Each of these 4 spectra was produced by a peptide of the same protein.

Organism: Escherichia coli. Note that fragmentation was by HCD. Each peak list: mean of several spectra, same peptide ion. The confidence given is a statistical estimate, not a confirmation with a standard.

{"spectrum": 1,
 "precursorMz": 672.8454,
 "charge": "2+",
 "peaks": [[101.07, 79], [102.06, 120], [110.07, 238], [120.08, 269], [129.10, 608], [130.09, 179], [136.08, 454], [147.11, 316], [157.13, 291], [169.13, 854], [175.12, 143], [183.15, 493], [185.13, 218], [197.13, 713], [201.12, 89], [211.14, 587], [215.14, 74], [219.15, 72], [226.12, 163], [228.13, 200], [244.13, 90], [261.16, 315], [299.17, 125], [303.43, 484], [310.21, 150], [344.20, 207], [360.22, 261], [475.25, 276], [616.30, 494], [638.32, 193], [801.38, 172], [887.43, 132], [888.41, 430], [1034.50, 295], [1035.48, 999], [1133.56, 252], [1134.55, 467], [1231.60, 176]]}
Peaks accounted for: 147.11 y1 +K | 261.16 y2 +N | 360.22 y3 +V | 475.25 y4 +N[Deamidated] | 638.32 y5 +Y | 801.38 y6 +Y | 888.41 y7 +S | 1035.48 y8 +F | 1134.55 y9 +V | 1231.60 y10 +P | 616.30 y10^2+ | 211.14 b2 +IP | 310.21 b3 +V | 129.10 y1-H2O | 130.09 y1-NH3 | 244.13 y2-NH3 | 183.15 a2 | 169.13 int PV-CO | 197.13 int PV | 344.20 int PVF | 120.08 imm F | 136.08 imm Y
Call: IPVFSYYN[Deamidated]VNK
Estimated confidence: confident

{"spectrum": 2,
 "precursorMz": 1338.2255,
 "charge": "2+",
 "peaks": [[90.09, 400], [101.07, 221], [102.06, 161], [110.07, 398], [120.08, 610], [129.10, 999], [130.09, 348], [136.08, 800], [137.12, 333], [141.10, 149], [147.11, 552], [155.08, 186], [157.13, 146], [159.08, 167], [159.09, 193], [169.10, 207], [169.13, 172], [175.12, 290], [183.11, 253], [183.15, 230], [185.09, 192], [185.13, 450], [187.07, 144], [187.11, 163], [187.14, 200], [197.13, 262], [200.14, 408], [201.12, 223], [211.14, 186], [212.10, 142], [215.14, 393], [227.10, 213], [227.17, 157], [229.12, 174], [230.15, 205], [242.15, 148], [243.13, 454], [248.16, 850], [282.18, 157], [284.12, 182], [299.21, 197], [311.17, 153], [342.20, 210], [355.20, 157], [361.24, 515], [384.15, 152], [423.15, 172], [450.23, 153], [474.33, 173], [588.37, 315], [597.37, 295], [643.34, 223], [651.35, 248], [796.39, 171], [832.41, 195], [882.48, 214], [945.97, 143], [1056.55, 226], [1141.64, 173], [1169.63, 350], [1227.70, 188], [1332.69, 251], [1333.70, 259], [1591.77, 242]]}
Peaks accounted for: 147.11 y1 +K | 248.16 y2 +T | 361.24 y3 +I | 474.33 y4 +I | 588.37 y5 +N | 243.13 b2 +IE | 342.20 b3 +V | 597.37 b5 +VR | 882.48 b8 +GPM | 1056.55 b10 +SS | 1169.63 b11 +L | 1332.69 b12 +Y | 1591.77 b15 +GSD | 796.39 b15^2+ | 129.10 y1-H2O | 130.09 y1-NH3 | 230.15 y2-H2O | 215.14 a2 | 1141.64 a11 | 242.15 int ALG | 423.15 int YGSD | 102.06 imm E | 136.08 imm Y | 1333.70 b12 iso1
Call: IEVVRGPMSSLYGSDALGGVVNIITK
Estimated confidence: confident

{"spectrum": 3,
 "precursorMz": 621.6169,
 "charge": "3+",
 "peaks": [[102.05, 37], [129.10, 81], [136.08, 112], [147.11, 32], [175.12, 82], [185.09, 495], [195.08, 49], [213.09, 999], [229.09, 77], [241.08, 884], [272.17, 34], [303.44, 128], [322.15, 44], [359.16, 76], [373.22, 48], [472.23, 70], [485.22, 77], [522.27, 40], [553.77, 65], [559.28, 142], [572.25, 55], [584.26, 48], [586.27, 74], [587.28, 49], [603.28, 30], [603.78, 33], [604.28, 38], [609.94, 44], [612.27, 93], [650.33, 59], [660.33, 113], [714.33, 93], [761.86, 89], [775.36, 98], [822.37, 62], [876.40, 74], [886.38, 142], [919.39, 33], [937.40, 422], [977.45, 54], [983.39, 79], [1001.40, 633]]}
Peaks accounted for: 175.12 y1 +R | 272.17 y2 +P | 373.22 y3 +T | 559.28 y5 +GE | 660.33 y6 +T | 775.36 y7 +D | 876.40 y8 +T | 977.45 y9 +T | 359.16 b3 +KDD | 584.26 b5 +PQ | 886.38 b8 +NST | 322.15 y6-NH3^2+ | 485.22 b9-H2O^2+ | 102.05 imm E
Call: KDDPQNSTTTDTGETPR
Estimated confidence: confident

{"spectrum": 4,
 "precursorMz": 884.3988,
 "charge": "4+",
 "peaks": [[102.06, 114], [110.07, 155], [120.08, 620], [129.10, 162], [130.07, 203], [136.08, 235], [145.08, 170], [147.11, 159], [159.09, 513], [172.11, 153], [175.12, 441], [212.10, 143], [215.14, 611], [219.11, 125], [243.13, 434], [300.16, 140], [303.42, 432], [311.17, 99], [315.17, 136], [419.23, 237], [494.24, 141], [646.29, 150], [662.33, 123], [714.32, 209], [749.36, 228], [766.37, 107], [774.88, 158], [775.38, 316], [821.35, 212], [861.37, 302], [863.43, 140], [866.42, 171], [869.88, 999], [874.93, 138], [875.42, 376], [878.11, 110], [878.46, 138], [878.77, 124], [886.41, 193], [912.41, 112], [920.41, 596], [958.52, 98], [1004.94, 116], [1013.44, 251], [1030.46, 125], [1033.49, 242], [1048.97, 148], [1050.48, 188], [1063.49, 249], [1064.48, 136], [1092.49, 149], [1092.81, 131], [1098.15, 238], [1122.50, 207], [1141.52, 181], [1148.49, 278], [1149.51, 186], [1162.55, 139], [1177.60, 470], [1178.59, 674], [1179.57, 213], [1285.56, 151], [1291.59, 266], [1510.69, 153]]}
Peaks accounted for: 175.12 y1 +R | 219.11 y3^2+ +FD | 494.24 y4 +G | 714.32 y6 +GY | 886.41 y8 +TA | 1033.49 y9 +F | 1148.49 y10 +D | 1285.56 y11 +H | 821.35 y14^2+ +NQN | 869.88 y15^2+ +P | 920.41 y16^2+ +T | 1013.44 y17^2+ +W | 1048.97 y18^2+ +A | 1122.50 y19^2+ +F | 1098.15 y29^3+ | 243.13 b2 +IE | 300.16 b3 +G | 1063.49 b10 | 1162.55 b11 +V | 1291.59 b12 +E | 646.29 b12^2+ | 861.37 y15-NH3^2+ | 1004.94 y17-NH3^2+ | 215.14 a2 | 212.10 int PN | 102.06 imm E | 110.07 imm H | 120.08 imm F | 136.08 imm Y | 159.09 imm W | 1064.48 b10 iso1
Call: IEGFSSRDGNVEFAWTPNQNHDFTAGYGFDR
Estimated confidence: confident

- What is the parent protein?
  Colicin I receptor (cirA, P17315).

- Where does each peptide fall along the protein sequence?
  IEVVRGPMSSLYGSDALGGVVNIITK (133-158), KDDPQNSTTTDTGETPR (212-228), IEGFSSRDGNVEFAWTPNQNHDFTAGYGFDR (229-259), IPVFSYYNVNK (515-525).

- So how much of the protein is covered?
  13% coverage, from 85 of 663 residues.